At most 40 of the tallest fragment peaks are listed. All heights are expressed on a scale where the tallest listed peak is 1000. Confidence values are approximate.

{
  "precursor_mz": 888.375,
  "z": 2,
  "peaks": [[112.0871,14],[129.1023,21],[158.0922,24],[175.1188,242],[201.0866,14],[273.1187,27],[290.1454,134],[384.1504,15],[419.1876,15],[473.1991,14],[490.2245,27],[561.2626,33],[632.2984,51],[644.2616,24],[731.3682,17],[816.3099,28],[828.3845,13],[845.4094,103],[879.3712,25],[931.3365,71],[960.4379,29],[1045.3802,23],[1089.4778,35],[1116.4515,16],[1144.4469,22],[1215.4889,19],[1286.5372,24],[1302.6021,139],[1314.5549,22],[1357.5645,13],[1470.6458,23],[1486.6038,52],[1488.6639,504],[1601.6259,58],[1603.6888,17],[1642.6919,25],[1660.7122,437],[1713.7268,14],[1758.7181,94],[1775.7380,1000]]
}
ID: DGDGEGREDNVAAAEDR
Confidence: 0.99
PTMs: none; Bond coverage: 14 of 16; Neutral mass: 1774.735 Da; Order not shown by the fragments: G4-E5, G6-R7
Interpreted peaks:
112.0871  imm. R-NH3
158.0922  y1-NH3
175.1188  y1
201.0866  int. AE
273.1187  y2-NH3
290.1454  y2
419.1876  y3
473.1991  y4-NH3
490.2245  y4
561.2626  y5
632.2984  y6
731.3682  y7
816.3099  b8
828.3845  y8-NH3
845.4094  y8
879.3712  p-H2O++
931.3365  b9
960.4379  y9
1045.3802  b10
1089.4778  y10
1116.4515  a11
1144.4469  b11
1215.4889  b12
1302.6021  y12
1357.5645  b14
1470.6458  y14-H2O
1486.6038  b15
1488.6639  y14
1601.6259  b16
1603.6888  y15
1642.6919  y16-H2O
1660.7122  y16
1775.7380  p

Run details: The study covers Spodoptera frugiperda and Trichoplusia ni. Experimental condition: strain: Sf21; material: cells; extract: tryptic peptides, high pH reversed-phase prefractionated; method: MaxQuant Andromeda peak list, HCD FTMS. Enzymatic digestion was performed using trypsin. Note that fragments of known charge are reported as if singly charged.